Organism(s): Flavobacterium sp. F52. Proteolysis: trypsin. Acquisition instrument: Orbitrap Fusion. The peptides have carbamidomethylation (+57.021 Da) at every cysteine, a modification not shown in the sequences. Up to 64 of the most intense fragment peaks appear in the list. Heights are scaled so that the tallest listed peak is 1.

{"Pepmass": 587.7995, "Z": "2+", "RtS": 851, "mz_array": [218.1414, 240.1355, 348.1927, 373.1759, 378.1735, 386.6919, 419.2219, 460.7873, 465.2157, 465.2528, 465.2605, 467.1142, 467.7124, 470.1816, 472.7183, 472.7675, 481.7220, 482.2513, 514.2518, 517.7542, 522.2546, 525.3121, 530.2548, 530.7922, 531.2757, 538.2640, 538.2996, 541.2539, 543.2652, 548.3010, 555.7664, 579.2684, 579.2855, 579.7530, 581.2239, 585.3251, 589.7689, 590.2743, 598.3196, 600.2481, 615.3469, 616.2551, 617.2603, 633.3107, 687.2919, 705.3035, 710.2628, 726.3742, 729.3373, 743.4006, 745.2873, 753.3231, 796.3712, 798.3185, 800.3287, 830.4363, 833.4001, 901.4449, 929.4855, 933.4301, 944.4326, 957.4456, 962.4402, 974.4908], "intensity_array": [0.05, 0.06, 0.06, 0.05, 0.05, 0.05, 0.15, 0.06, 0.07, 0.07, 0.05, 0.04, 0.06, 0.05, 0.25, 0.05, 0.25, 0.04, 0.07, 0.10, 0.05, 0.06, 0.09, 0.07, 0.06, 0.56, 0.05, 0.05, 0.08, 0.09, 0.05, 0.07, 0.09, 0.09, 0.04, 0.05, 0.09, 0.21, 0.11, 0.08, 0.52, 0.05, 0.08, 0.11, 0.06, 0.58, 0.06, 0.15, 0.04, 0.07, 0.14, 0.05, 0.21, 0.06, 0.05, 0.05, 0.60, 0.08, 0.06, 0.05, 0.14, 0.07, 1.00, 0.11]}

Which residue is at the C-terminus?
Residue: lysine (K).

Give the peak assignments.
- y8-H2O^2, 472.72
- y8^2, 481.72
- y9^2, 538.26
- p-NH3^2, 579.29
- b5, 585.33
- y5, 590.27
- y6-H2O, 687.29
- y6, 705.30
- y7, 833.40
- y8-H2O, 944.43
- b8, 957.45
- y8, 962.44

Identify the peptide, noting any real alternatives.
VIEKDNEEAK
Est. probability: 99%
Alternative assignments: none in contention